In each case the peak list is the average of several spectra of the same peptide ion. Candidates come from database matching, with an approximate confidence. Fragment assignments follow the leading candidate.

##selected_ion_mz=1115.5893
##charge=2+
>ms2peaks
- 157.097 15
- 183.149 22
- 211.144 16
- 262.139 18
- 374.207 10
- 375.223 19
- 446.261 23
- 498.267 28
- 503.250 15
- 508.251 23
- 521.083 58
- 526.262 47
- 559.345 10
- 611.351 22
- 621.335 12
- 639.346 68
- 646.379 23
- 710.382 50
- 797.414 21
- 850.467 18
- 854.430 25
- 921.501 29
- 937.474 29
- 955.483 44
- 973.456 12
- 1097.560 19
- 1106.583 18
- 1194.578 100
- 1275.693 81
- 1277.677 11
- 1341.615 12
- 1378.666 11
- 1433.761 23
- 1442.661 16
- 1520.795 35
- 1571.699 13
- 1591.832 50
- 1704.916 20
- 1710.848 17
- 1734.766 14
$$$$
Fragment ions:
262.139: y2
375.223: y3
446.261: y4
498.267: a5
508.251: b5-H2O
526.262: b5
559.345: y5
611.351: a6
621.335: b6-H2O
639.346: b6
646.379: y6
710.382: b7
797.414: b8
850.467: y8
854.430: b9
921.501: y9
937.474: b10-H2O
955.483: b10
1106.583: parent-H2O++
1275.693: y13
1433.761: y15
1520.795: y16
1591.832: y17
1704.916: y18
First choice: SLTSHLASGTPGTVAGFSLALDK (99%)
Intensity explained: 67%
Backbone bonds with an ion: 13 of 22
From protein: Glutathione hydrolase proenzyme (ggt, P18956)
Protein's organism: Escherichia coli

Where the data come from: Sample organism: Escherichia coli. These are HCD spectra.